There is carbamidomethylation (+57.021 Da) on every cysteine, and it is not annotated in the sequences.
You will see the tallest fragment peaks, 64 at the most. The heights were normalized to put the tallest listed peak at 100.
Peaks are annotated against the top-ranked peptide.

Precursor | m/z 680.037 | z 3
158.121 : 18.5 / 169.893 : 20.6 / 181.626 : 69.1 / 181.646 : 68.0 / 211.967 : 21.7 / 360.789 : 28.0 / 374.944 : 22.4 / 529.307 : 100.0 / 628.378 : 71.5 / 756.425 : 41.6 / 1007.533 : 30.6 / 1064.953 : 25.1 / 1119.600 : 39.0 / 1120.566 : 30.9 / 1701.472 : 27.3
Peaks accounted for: y5 529.307 | y6 628.378 | y7 756.425 | b10 1119.600
Assignment: FPGVILYSEIYQVTGPVR
Conf.: 60%
Could also be: other (confidence 40%)

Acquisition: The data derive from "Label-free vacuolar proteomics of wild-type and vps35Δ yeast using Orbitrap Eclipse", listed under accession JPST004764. This one is from Saccharomyces cerevisiae. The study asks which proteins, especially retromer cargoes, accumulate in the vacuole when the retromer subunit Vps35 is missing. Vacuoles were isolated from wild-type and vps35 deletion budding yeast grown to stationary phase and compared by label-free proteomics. Experimental condition: strain: BY4741; material: isolated vacuoles; genotype: vps35 deletion; time: stationary phase. Protein digestion was performed with trypsin. The spectra come from Orbitrap Eclipse, and fragmentation was by HCD.